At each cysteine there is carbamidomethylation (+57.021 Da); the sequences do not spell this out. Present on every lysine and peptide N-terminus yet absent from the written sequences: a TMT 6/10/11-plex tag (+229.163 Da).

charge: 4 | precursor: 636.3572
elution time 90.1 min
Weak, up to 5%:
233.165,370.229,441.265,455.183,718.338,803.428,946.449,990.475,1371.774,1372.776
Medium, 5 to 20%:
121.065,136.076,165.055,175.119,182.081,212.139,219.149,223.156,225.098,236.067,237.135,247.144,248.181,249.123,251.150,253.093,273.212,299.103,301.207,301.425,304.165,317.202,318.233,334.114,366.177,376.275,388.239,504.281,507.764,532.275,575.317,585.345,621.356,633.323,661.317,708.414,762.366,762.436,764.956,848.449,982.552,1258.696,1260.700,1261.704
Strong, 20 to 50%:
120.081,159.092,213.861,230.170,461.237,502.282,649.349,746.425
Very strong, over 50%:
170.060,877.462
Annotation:
m/z 120.081: Imm-F
m/z 230.170: whole tag
m/z 304.165: internal FVG
m/z 317.202: b1+
m/z 366.177: internal LDH
m/z 370.229: b2-H2O+
m/z 376.275: y1+
m/z 388.239: b2+
m/z 502.282: b3+
m/z 507.764: b7++
m/z 585.345: y9++
m/z 621.356: a4+
m/z 649.349: b4+
m/z 708.414: y11++
m/z 746.425: y5+
m/z 762.436: b5+
m/z 764.956: y12++
m/z 877.462: b6+
m/z 982.552: y7-NH3+
Candidate sequences:
#1 SANFLDHLFVGIPRPSGEK (confidence 90%)
Modified residues: only the fixed ones | Calculated mass: 2541.4109 Da | Precursor mass error: -4.4 ppm | Matched intensity: 45% | Bond coverage: 11 of 18 | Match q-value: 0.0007 | Protein: T-cell immunomodulatory protein (Itfg1, Q99KW9) | Taxon: Mus musculus | Residues the ladder does not order: F9-V10, G11-R14, P15-E18

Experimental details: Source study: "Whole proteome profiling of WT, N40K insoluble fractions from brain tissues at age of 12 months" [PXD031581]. The sample originates from Mus musculus. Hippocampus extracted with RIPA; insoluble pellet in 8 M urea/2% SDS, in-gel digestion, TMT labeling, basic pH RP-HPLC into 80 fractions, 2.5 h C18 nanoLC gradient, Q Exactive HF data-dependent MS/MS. Experimental condition: run type: fraction series; material: hippocampus; time: 12 months of age; extract: RIPA-insoluble fraction (8 M urea, 2% SDS); tmt mix: wild type and N40K transgenic; fraction: 36. Digestion was done with trypsin. Peptides were fragmented with HCD and the spectra were recorded on Q Exactive HF.